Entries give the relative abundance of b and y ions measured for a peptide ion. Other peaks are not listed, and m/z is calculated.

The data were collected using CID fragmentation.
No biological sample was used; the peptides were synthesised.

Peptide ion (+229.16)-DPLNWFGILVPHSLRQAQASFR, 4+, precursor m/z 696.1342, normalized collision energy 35
{345.1971, 2} b1+;
{434.2338, 2} y11+++;
{466.5847, 6} y12+++;
{480.2565, 2} y4+;
{499.6075, 2} y13+++;
{537.3022, 2} y14+++;
{538.8016, 1} y9++;
{555.3340, 5} b3+;
{574.9969, 4} y15+++;
{582.3176, 3} y10++;
{594.0041, 3} y16+++;
{650.8471, 3} y11++;
{659.0421, 1} b15+++;
{669.3769, 23} b4+;
{679.3522, 2} y6+;
{699.3735, 3} y12++;
{743.0676, 2} y19+++;
{748.9077, 39} y13++;
{805.4497, 53} y14++;
{807.4108, 3} y7+;
{813.1132, 2} y21+++;
{855.4562, 19} b5+;
{861.9918, 12} y15++;
{890.5024, 100} y16++;
{964.0367, 20} y17++;
{1002.5247, 2} b6+;
{1057.0763, 2} y18++;
{1059.5461, 15} b7+;
{1172.6301, 3} b8+;
{1285.7142, 1} b9+

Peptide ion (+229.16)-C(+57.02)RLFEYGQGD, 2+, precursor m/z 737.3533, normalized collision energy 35
{319.1248, 2} y3+;
{376.1463, 3} y4+;
{390.2009, 8} b1+;
{468.2522, 59} b5++;
{539.2096, 10} y5+;
{542.7565, 22} y9++;
{546.3019, 17} b2+;
{549.7838, 29} b6++;
{578.2946, 25} b7++;
{642.3239, 100} b8++;
{659.3860, 10} b3+;
{668.2522, 2} y6+;
{670.8346, 55} b9++;
{806.4545, 19} b4+;
{815.3206, 3} y7+;
{928.4047, 3} y8+;
{935.4970, 42} b5+;
{1084.5059, 8} y9+;
{1098.5604, 18} b6+;
{1155.5818, 18} b7+;
{1283.6404, 3} b8+

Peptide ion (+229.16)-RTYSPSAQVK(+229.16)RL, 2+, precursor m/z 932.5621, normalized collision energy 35
{386.2713, 5} b1+;
{487.3190, 1} b2+;
{607.8746, 2} y9++;
{645.4609, 2} y3+;
{650.3823, 2} b3+;
{737.4144, 3} b4+;
{739.9301, 2} y11++;
{744.5293, 2} y4+;
{788.9642, 9} b10++;
{834.4671, 1} b5+;
{867.0148, 100} b11++;
{872.5879, 2} y5+;
{943.6250, 2} y6+;
{992.5363, 1} b7+;
{1120.5948, 2} b8+;
{1127.7098, 10} y8+;
{1214.7418, 5} y9+;
{1219.6632, 2} b9+;
{1377.8052, 7} y10+;
{1478.8528, 16} y11+;
{1576.9211, 3} b10+

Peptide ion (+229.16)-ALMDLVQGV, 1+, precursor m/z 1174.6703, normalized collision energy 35
{414.2914, 7} b2+;
{545.3318, 10} b3+;
{660.3588, 95} b4+;
{773.4429, 74} b5+;
{872.5113, 100} b6+;
{874.4703, 2} y8+;
{1000.5699, 83} b7+;
{1057.5913, 27} b8+

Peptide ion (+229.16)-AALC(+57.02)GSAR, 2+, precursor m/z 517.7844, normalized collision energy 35
{175.1190, 27} y1+;
{246.1561, 6} y2+;
{275.6237, 4} y5++;
{301.2073, 20} b1+;
{332.1658, 3} y6++;
{333.1881, 3} y3+;
{367.6843, 3} y7++;
{372.2444, 24} b2+;
{390.2096, 13} y4+;
{485.3285, 100} b3+;
{550.2402, 12} y5+;
{645.3591, 22} b4+;
{663.3243, 15} y6+;
{702.3806, 16} b5+;
{734.3614, 35} y7+;
{789.4127, 35} b6+;
{860.4498, 34} b7+

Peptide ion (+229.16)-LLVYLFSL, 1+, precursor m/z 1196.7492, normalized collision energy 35
{343.2543, 4} b1+;
{456.3383, 15} b2+;
{555.4067, 32} b3+;
{642.3497, 3} y5+;
{718.4701, 53} b4+;
{831.5541, 82} b5+;
{854.5022, 1} y7+;
{978.6226, 82} b6+;
{1065.6545, 100} b7+

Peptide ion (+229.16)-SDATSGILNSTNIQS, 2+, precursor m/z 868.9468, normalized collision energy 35
{347.1925, 3} y3+;
{432.2292, 10} b2+;
{461.2354, 3} y4+;
{503.2663, 10} b3+;
{562.2831, 7} y5+;
{604.3140, 33} b4+;
{649.3151, 17} y6+;
{691.3460, 20} b5+;
{748.3675, 30} b6+;
{763.3581, 53} y7+;
{861.4515, 43} b7+;
{876.4421, 7} y8+;
{974.5356, 100} b8+;
{989.5262, 3} y9+;
{1046.5476, 13} y10+;
{1088.5785, 57} b9+;
{1133.5797, 17} y11+;
{1175.6106, 23} b10+;
{1234.6273, 7} y12+;
{1276.6582, 23} b11+;
{1390.7012, 27} b12+;
{1503.7853, 63} b13+

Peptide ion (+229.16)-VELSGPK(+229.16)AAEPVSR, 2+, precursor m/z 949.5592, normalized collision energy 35
{329.2386, 11} b1+;
{458.2812, 92} b2+;
{543.8271, 6} y8++;
{571.3653, 25} b3+;
{585.3683, 9} b7++;
{587.3148, 10} y5+;
{592.3535, 11} y9++;
{620.8642, 17} y10++;
{656.4055, 12} b9++;
{658.3973, 26} b4+;
{664.3802, 17} y11++;
{715.4188, 19} b5+;
{720.9222, 44} y12++;
{729.3890, 24} y7+;
{769.4531, 17} b11++;
{785.4435, 23} y13++;
{812.4716, 10} b6+;
{818.9874, 25} b12++;
{862.5034, 40} b13++;
{1086.6469, 14} y8+;
{1169.7294, 16} b7+;
{1183.6996, 18} y9+;
{1240.7211, 48} y10+;
{1311.8037, 20} b9+;
{1327.7532, 42} y11+;
{1440.8372, 100} y12+;
{1537.8990, 2} b11+;
{1569.8798, 22} y13+;
{1636.9674, 4} b12+;
{1723.9995, 20} b13+

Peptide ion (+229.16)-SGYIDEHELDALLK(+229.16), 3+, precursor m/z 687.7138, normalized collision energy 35
{245.1835, 1} y2++;
{376.2757, 62} y1+;
{489.3598, 83} y2+;
{516.2534, 25} b7++;
{537.2870, 2} b3+;
{580.7747, 70} b8++;
{584.3504, 10} y8++;
{602.4438, 41} y3+;
{637.3167, 34} b9++;
{648.8717, 27} y9++;
{650.3711, 5} b4+;
{673.4810, 34} y4+;
{694.8302, 37} b10++;
{730.3488, 100} b11++;
{765.3980, 52} b5+;
{786.8908, 98} b12++;
{788.5079, 39} y5+;
{843.4328, 50} b13++;
{844.4589, 8} y12++;
{894.4406, 21} b6+;
{901.5920, 28} y6+;
{1030.6345, 11} y7+;
{1031.4995, 8} b7+

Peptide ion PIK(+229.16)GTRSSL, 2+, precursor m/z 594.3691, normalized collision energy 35
{211.1441, 3} b2+;
{219.1339, 2} y2+;
{313.2154, 3} b4++;
{363.7392, 2} b5++;
{441.7898, 46} b6++;
{462.2671, 11} y4+;
{485.3058, 21} b7++;
{489.3007, 45} y7++;
{528.8218, 61} b8++;
{545.8427, 33} y8++;
{563.3148, 100} y5+;
{568.4020, 29} b3+;
{620.3362, 21} y6+;
{625.4235, 6} b4+;
{726.4711, 9} b5+;
{977.5941, 10} y7+;
{1090.6782, 1} y8+